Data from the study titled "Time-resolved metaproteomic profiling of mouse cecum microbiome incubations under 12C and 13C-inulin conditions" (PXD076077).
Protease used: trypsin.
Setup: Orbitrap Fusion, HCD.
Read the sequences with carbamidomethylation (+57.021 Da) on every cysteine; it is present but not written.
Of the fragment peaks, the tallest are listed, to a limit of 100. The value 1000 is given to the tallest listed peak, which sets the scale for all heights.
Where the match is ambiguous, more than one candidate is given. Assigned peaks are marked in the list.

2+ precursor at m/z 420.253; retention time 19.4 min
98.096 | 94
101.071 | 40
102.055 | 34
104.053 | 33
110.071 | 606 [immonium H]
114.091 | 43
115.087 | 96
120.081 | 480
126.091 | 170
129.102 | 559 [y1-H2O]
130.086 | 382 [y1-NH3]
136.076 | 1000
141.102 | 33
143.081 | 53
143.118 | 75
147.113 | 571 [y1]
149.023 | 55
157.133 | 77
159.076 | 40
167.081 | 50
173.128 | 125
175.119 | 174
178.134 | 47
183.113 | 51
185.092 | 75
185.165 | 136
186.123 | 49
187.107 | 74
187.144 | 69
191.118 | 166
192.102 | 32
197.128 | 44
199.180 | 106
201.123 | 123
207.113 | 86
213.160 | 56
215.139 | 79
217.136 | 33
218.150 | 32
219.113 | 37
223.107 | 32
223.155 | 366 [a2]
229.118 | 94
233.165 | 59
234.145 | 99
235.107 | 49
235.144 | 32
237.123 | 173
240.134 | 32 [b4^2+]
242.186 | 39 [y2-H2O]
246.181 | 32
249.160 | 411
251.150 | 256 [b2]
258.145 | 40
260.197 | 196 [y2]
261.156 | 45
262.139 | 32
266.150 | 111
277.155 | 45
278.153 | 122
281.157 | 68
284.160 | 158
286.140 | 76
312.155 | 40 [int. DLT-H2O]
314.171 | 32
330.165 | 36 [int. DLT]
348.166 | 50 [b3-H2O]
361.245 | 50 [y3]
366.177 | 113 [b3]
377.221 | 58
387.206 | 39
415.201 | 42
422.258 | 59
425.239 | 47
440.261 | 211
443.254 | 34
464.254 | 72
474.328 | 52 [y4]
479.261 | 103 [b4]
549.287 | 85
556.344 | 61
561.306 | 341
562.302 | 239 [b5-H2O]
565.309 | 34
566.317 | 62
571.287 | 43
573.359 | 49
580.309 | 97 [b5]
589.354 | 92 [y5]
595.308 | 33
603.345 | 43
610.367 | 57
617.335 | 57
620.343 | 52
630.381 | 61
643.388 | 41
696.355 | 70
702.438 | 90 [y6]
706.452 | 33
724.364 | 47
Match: HIDLTLK (confident)
Modifications: none
Bonds covered: 6 of 6
Neutral mass: 838.491 Da
Order not fixed by the main ion series: none